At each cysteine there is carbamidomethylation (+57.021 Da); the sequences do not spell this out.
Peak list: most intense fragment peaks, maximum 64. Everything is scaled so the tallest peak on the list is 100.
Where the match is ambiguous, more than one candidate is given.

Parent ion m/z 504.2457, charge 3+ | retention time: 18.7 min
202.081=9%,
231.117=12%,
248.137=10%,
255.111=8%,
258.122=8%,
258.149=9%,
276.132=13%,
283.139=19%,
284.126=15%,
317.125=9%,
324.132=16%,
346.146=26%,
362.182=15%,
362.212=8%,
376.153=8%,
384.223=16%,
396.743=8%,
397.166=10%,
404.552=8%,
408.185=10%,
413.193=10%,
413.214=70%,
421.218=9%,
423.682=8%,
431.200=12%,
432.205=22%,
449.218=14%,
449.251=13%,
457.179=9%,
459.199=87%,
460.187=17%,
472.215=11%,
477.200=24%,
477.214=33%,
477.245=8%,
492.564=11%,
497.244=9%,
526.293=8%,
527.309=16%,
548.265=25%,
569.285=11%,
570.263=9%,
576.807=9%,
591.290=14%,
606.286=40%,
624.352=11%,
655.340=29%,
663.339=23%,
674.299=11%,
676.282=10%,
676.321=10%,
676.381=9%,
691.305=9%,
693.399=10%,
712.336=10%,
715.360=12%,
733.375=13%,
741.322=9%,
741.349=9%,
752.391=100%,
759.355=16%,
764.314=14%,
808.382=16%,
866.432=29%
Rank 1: QFSNPANPEIHEK
Est. probability: 99%
Molecular formula: C66H99N19O22
Precursor mass error: -3.9 ppm
Matched intensity: 51%
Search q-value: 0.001
Source protein: Cysteine synthase A (cysK, P0ABK6)
Location: 143-155
Species: Escherichia coli
Termini: one end was not made by the enzyme
Order not fixed by the main ion series: Q1-F2, S3-N4, P5-A6, H11-K13
Peak labels:
mz,ion
413.214,y3
526.293,y4
655.340,y5
752.391,y6
866.432,y7
276.132,b2
477.214,b4
759.355,b7
258.149,y2-18
258.122,b2-18
346.146,b3-17
459.199,b4-18
460.187,b4-17
741.322,b7-18
674.299,b12-17^2+
248.137,a2
202.081,internal SN
283.139,internal NPA
477.245,internal PEIH
606.286,internal PEIHE

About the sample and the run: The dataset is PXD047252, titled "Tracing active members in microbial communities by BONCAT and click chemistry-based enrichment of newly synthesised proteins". The study's record names Saccharomyces cerevisiae and Escherichia coli str. K-12 substr. W3110. The study develops a workflow to enrich newly synthesised proteins labelled by BONCAT (azidohomoalanine) using click chemistry and streptavidin affinity capture for metaproteomics. It was tested on a mixture of AHA-labelled E. coli shifted from glucose to lactose and unlabelled yeast. It was then applied to a laboratory biogas reactor community shifted from glucose to ethanol. The sample: extract: newly synthesised protein eluate (amino acid-blocked streptavidin beads). Protease used: trypsin. The data come from Bruker Daltonics timsTOF series.